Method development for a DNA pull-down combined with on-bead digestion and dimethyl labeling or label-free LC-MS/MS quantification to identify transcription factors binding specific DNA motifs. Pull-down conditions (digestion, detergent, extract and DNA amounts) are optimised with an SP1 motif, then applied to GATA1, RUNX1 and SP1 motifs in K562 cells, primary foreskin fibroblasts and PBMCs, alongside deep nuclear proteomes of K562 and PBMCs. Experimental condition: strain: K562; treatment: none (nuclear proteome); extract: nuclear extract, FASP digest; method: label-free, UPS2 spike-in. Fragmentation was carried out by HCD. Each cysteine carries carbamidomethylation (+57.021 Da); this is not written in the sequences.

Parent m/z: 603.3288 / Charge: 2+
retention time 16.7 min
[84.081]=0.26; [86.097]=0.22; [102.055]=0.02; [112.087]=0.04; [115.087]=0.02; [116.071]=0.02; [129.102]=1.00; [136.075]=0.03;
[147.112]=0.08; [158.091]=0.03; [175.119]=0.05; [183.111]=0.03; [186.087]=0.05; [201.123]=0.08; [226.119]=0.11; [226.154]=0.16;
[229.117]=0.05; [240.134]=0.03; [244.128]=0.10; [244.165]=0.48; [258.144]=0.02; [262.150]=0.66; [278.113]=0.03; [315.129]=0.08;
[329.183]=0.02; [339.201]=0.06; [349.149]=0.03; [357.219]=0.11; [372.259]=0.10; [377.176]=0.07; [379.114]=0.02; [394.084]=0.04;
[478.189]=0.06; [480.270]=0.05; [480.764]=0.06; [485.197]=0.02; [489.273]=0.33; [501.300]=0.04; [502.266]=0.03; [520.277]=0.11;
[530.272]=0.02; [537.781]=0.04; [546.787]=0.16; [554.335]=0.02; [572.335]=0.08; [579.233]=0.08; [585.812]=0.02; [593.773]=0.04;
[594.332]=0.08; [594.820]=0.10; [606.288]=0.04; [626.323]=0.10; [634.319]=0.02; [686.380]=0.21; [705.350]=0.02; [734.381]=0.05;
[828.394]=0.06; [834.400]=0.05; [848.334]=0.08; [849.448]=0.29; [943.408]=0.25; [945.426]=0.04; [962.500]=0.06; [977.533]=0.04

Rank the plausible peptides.
LDKYNAEKPK 99%

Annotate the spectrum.
147.112	y1
244.165	y2
372.259	y3
501.300	y4
572.335	y5
686.380	y6
849.448	y7
977.533	y8
489.273	y8++
546.787	y9++
229.117	b2
357.219	b3
520.277	b4
634.319	b5
705.350	b6
834.400	b7
962.500	b8
530.272	b9++
129.102	y1-H2O
226.154	y2-H2O
554.335	y5-H2O
480.270	y8-H2O++
480.764	y8-NH3++
537.781	y9-H2O++
339.201	b3-H2O
502.266	b4-H2O
201.123	a2
594.332	precursor-H2O++
594.820	precursor-NH3++
158.091	int(NA-CO)
186.087	int(NA)
240.134	int(EK-H2O)
244.128	int(DK)
258.144	int(EK)
278.113	int(YN)
315.129	int(NAE)
329.183	int(AEK)
349.149	int(YNA)
478.189	int(YNAE)
84.081	imm(K-NH3)
86.097	imm(L/I)
102.055	imm(E)
136.075	imm(Y)

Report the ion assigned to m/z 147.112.
At m/z 147.112 the ion is y1, which denotes the last residue (K), charge 1+.

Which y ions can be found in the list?
y1, y2, y3, y4, y5, y6, y7, y8 and y9.

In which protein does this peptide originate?
Catalase (CAT, P04040), residues 497 to 506.